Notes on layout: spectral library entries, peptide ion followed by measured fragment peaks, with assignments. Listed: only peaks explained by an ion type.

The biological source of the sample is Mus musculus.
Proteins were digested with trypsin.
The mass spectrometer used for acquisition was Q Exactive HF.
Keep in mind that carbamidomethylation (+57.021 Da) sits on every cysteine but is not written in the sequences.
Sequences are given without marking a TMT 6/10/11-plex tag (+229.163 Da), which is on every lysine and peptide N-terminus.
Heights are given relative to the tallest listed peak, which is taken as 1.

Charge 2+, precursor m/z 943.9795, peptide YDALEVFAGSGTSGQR
101.072 = 0.06 "imm(Q)"; 112.088 = 0.06 "imm(R-NH3)"; 120.081 = 0.19 "imm(F)";
136.076 = 0.09 "imm(Y)"; 158.093 = 0.10 "y1-NH3"; 175.119 = 0.41 "y1";
186.088 = 0.05 "internal GQ"; 230.170 = 1.00 "cleaved tag"; 360.200 = 0.04 "y3";
365.239 = 0.12 "a1"; 393.234 = 0.15 "b1"; 430.204 = 0.04 "y4-NH3";
447.232 = 0.05 "y4"; 490.254 = 0.05 "b2-H2O"; 508.261 = 0.70 "b2";
551.303 = 0.08 "a3"; 579.299 = 0.33 "b3"; 664.388 = 0.08 "a4";
692.385 = 0.22 "b4"; 749.354 = 0.08 "y8"; 793.431 = 0.08 "a5";
820.391 = 0.07 "y9"; 821.426 = 0.43 "b5"; 920.494 = 0.16 "b6";
967.462 = 0.10 "y10"; 1066.531 = 0.11 "y11"; 1195.568 = 0.07 "y12";
1308.661 = 0.05 "y13"; 1379.693 = 0.12 "y14"; 1380.694 = 0.15 "y14 isotope";
1494.715 = 0.04 "y15"; 1495.719 = 0.06 "y15 isotope"
Est. probability: 99%

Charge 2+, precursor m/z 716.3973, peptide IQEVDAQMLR
101.072 = 0.09 "imm(Q)"; 104.053 = 0.06 "imm(M)"; 112.087 = 0.04 "imm(R-NH3)";
158.093 = 0.07 "y1-NH3"; 175.119 = 0.34 "y1"; 187.072 = 0.04 "internal DA";
200.103 = 0.10 "internal AQ"; 215.103 = 0.02 "internal VD"; 217.137 = 0.07 "internal ML-CO";
230.170 = 1.00 "cleaved tag"; 245.132 = 0.02 "internal ML"; 258.109 = 0.04 "internal QE";
271.177 = 0.10 "y2-NH3"; 288.203 = 0.04 "y2"; 315.130 = 0.05 "internal DAQ";
315.260 = 0.17 "a1"; 331.144 = 0.05 "internal AQM"; 343.254 = 0.17 "b1";
357.176 = 0.02 "internal QEV"; 402.217 = 0.07 "y3-NH3"; 471.313 = 0.13 "b2";
547.303 = 0.04 "y4"; 572.362 = 0.05 "a3"; 600.356 = 0.26 "b3";
618.340 = 0.51 "y5"; 699.425 = 0.06 "b4"; 733.370 = 0.04 "y6";
814.452 = 0.36 "b5"; 832.434 = 0.05 "y7"; 885.488 = 0.13 "b6";
961.474 = 0.05 "y8"; 1013.549 = 0.12 "b7"; 1072.511 = 0.04 "y9-NH3";
1089.536 = 0.08 "y9"
Est. probability: 99%

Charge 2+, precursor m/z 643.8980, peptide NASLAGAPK
230.171 = 1.00 "cleaved tag"; 316.219 = 0.06 "a1"; 344.214 = 0.23 "b1";
376.276 = 0.25 "y1"; 387.256 = 0.12 "a2"; 415.251 = 0.20 "b2";
473.329 = 0.73 "y2"; 474.289 = 0.05 "a3"; 484.273 = 0.04 "b3-H2O";
502.284 = 0.33 "b3"; 544.368 = 0.06 "y3"; 587.373 = 0.08 "a4";
597.354 = 0.04 "b4-H2O"; 601.389 = 0.14 "y4"; 615.368 = 0.22 "b4";
635.383 = 0.02 "precursor-NH3++"; 672.425 = 0.14 "y5"; 686.405 = 0.16 "b5";
743.427 = 0.32 "b6"; 785.511 = 0.04 "y6"; 786.465 = 0.09 "a7";
814.462 = 0.14 "b7"; 872.540 = 0.02 "y7"
Est. probability: 99%

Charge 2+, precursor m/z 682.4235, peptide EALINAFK
102.056 = 0.02 "imm(E)"; 120.081 = 0.13 "imm(F)"; 157.134 = 0.02 "internal AL-CO";
158.093 = 0.02 "internal NA-CO"; 185.129 = 0.02 "internal AL"; 186.088 = 0.02 "internal NA";
228.135 = 0.03 "internal IN"; 230.171 = 1.00 "cleaved tag"; 299.171 = 0.02 "internal INA";
331.218 = 0.19 "a1"; 359.213 = 0.43 "b1"; 376.276 = 0.33 "y1";
402.255 = 0.14 "a2"; 430.250 = 0.63 "b2"; 515.340 = 0.16 "a3";
523.345 = 0.19 "y2"; 543.335 = 0.54 "b3"; 594.383 = 0.15 "y3";
628.424 = 0.04 "a4"; 656.419 = 0.20 "b4"; 673.910 = 0.02 "precursor-NH3++";
691.400 = 0.03 "y4-NH3"; 708.426 = 0.21 "y4"; 742.469 = 0.03 "a5";
770.463 = 0.22 "b5"; 813.503 = 0.02 "a6"; 821.510 = 0.10 "y5";
841.500 = 0.10 "b6"; 934.594 = 0.04 "y6"; 960.572 = 0.02 "a7";
988.568 = 0.03 "b7"; 1005.635 = 0.06 "y7"
Est. probability: 99%

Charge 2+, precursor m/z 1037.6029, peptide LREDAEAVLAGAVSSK
230.170 = 1.00 "cleaved tag"; 315.259 = 0.08 "a1"; 343.254 = 0.16 "b1";
376.276 = 0.38 "y1"; 463.308 = 0.23 "y2"; 482.329 = 0.04 "b2-NH3";
499.355 = 0.08 "b2"; 550.340 = 0.37 "y3"; 557.309 = 0.07 "b8++";
600.402 = 0.05 "a3"; 611.369 = 0.04 "b3-NH3"; 613.852 = 0.06 "b9++";
628.399 = 0.05 "b3"; 649.414 = 0.11 "y4"; 677.882 = 0.08 "b11++";
720.449 = 0.06 "y5"; 726.400 = 0.18 "b4-NH3"; 743.426 = 0.53 "b4";
777.467 = 0.17 "y6"; 797.437 = 0.04 "b5-NH3"; 848.506 = 0.14 "y7";
915.511 = 0.07 "a6"; 926.478 = 0.10 "b6-NH3"; 943.504 = 0.13 "b6";
961.589 = 0.11 "y8"; 997.517 = 0.13 "b7-NH3"; 1014.541 = 0.06 "b7";
1028.596 = 0.05 "precursor-H2O++"; 1029.090 = 0.18 "precursor-NH3++"; 1085.615 = 0.08 "a8";
1096.584 = 0.12 "b8-NH3"; 1113.609 = 0.06 "b8"; 1131.697 = 0.05 "y10";
1198.702 = 0.04 "a9"; 1209.666 = 0.06 "b9-NH3"; 1226.695 = 0.05 "b9";
1297.734 = 0.05 "b10"; 1331.774 = 0.08 "y12"; 1397.796 = 0.07 "a12";
1425.788 = 0.04 "b12"
Est. probability: 99%

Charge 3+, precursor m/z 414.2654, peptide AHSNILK
110.072 = 0.84 "imm(H)"; 202.083 = 0.12 "internal SN"; 219.637 = 0.73 "b2++";
230.170 = 0.97 "cleaved tag"; 254.148 = 0.31 "b3-H2O++"; 263.153 = 0.29 "b3++";
273.213 = 0.26 "a1"; 301.207 = 0.67 "b1"; 311.169 = 0.36 "b4-H2O++";
311.663 = 0.06 "b4-NH3++"; 320.175 = 0.23 "b4++"; 359.249 = 0.04 "y1-NH3";
376.276 = 1.00 "y1"; 410.272 = 0.26 "a2"; 438.267 = 0.65 "b2";
489.360 = 0.74 "y2"; 497.304 = 0.05 "a3"; 507.288 = 0.12 "b3-H2O";
525.299 = 0.14 "b3"; 602.444 = 0.08 "y3"; 611.349 = 0.09 "a4";
621.333 = 0.05 "b4-H2O"; 639.342 = 0.22 "b4"
Est. probability: 99%